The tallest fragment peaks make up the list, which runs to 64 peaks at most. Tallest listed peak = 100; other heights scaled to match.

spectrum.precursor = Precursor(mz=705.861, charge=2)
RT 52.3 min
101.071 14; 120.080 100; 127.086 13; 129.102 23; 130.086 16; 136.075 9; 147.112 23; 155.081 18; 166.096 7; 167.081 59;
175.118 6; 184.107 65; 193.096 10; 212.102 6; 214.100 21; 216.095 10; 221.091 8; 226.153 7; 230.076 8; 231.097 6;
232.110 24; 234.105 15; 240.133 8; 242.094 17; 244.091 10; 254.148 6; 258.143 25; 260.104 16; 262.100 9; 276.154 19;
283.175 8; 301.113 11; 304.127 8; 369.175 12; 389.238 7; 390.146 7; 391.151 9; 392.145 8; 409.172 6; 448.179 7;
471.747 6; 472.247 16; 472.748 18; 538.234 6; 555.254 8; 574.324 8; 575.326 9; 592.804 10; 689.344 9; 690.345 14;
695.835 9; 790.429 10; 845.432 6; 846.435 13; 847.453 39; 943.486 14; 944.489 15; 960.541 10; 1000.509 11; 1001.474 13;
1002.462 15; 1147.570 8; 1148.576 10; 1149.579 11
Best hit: GYTELGGTGLTVSR
Chance of being right: 90%
Modifications: none | Elemental formula: C60H99N17O22 | Monoisotopic mass: 1409.7151 Da | Explained intensity: 12% | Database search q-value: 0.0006 | Taxon: Nitrospira moscoviensis | Neutral mass: 1409.707 Da | Stretches of unproven order: G1-Y2, T3-E4, G7-V12
Identified fragments:
136.075	imm(Y)
175.118	y(1)
193.096	a(2)
221.091	b(2)
304.127	b(3)-H2O
790.429	y(8)
847.453	y(9)
960.541	y(10)
1149.579	b(12)

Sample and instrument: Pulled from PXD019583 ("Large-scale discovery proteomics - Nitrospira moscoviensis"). Material from Nitrospira moscoviensis was analysed. Recorded for this sample: run type: fraction series; strain: M-1; genome: NZ_CP011801.1; material: cells; medium: NOB mineral salts medium with nitrite; setting: membrane bioreactor, steady state; extract: soluble protein fraction, high pH reversed-phase fractionated; fraction: high pH fraction 3. The enzyme used for digestion was trypsin. Instrument used: Q Exactive.